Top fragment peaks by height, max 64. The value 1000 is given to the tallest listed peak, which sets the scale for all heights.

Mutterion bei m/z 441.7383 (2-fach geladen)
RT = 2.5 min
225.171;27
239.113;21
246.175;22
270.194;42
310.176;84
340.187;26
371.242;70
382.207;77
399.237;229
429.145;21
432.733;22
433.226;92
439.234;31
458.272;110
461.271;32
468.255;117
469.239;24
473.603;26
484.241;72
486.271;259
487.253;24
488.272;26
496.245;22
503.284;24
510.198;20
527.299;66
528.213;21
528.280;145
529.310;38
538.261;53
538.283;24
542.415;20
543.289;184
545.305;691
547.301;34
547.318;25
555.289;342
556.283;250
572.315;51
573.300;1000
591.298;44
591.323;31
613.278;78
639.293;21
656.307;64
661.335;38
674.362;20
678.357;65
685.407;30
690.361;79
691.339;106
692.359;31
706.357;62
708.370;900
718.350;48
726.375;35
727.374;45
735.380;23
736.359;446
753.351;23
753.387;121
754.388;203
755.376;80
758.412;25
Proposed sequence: RLESSYK - 90%; or RIESSYK - 10%
These differ only by I and L, which have the same mass.
Bond coverage: 6 of 6
Stretches of unproven order: none
Fragment annotation for the leading candidate: {"b2": 270.19, "y2": 310.18, "a3": 371.24, "b3-NH3": 382.21, "b3": 399.24, "precursor-H2O++": 432.73, "precursor-NH3++": 433.23, "a4": 458.27, "b4-H2O": 468.26, "b4-NH3": 469.24, "y4": 484.24, "b4": 486.27, "a5": 545.31, "b5-H2O": 555.29, "b5-NH3": 556.28, "b5": 573.30, "y5": 613.28, "y6-H2O": 708.37, "b6-H2O": 718.35, "y6": 726.38, "b6": 736.36}

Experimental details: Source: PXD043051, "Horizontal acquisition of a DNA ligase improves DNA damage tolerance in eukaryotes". organism=Adineta vaga. Experimental condition: material: whole animal soluble protein extract. Proteins were cut into peptides with trypsin. Acquired on timsTOF Pro.